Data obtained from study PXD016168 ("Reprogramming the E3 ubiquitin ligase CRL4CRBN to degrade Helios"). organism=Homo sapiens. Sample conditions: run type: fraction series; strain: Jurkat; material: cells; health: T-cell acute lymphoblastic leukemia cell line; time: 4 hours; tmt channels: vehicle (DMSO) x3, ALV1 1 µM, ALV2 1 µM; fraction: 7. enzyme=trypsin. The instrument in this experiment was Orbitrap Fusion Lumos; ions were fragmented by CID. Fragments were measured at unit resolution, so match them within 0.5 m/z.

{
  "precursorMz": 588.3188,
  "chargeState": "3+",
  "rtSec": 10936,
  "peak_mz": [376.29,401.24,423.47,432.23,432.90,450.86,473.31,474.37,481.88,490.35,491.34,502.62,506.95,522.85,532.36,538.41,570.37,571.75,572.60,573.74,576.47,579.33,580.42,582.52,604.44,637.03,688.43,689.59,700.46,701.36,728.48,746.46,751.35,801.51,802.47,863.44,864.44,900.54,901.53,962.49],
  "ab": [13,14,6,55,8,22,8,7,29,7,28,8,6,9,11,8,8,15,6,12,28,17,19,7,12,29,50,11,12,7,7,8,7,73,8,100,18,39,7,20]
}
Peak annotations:
401.24	b(5)++
432.23	y(7)++
450.86	b(6)++
481.88	y(8)++
532.36	b(7)++
538.41	y(9)++
688.43	b(4)
689.59	b(4) 13C
700.46	y(6)
701.36	y(6) 13C
746.46	b(11)++
801.51	b(5)
802.47	b(5) 13C
863.44	y(7)
864.44	y(7) 13C
900.54	b(6)
901.53	b(6) 13C
962.49	y(8)
Rank 1: [TMT6plex]-ELSELVYTDVLD[Dehydrated]R
Conf.: 0.20
Not ruled out: [TMT6plex]-ELSELVYT[Dehydrated]DVLDR - 0.15; [TMT6plex]-ELSELVYTD[Dehydrated]VLDR - 0.05; anything else - 0.60
Measured neutral mass: 1761.935 Da